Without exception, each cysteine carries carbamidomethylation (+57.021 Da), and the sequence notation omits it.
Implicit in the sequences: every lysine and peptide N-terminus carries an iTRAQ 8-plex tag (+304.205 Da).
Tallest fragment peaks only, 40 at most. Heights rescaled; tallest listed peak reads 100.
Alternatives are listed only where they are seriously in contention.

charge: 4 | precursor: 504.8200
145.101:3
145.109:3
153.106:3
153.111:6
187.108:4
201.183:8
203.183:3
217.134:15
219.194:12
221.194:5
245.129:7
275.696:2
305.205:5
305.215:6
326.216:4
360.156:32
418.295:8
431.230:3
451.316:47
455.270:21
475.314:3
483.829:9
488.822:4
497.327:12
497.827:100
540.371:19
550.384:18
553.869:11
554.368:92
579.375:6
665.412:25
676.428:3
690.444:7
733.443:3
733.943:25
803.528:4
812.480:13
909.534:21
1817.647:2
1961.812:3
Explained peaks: {"int(PF-CO)": 217.134, "int(PF)": 245.129, "y2++": 275.696, "whole tag": 305.215, "int(PFD)": 360.156, "b1+": 418.295, "y1+": 451.316, "y5++": 455.270, "b2+": 475.314, "b4-H2O++": 488.822, "b4++": 497.827, "y2+": 550.384, "b5++": 554.368, "y3+": 665.412, "b7++": 676.428, "int(GSKL)": 690.444, "b8++": 733.943, "y4+": 812.480, "y5+": 909.534}
Assignment: LGSKLPFDVK
Probability correct: 99%
Elemental formula: C73[13C]21H158N21[15N]3O23
Monoisotopic mass: 2015.2547 Da
Matched intensity: 78%
Cleavages seen: 8 of 9
Observed mass: 2015.251 Da

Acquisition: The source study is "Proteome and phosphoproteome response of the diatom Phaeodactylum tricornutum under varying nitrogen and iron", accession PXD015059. Sample source (organism): Phaeodactylum tricornutum. The sample: material: cells; fraction: fraction 2. Instrument | LTQ Orbitrap Velos.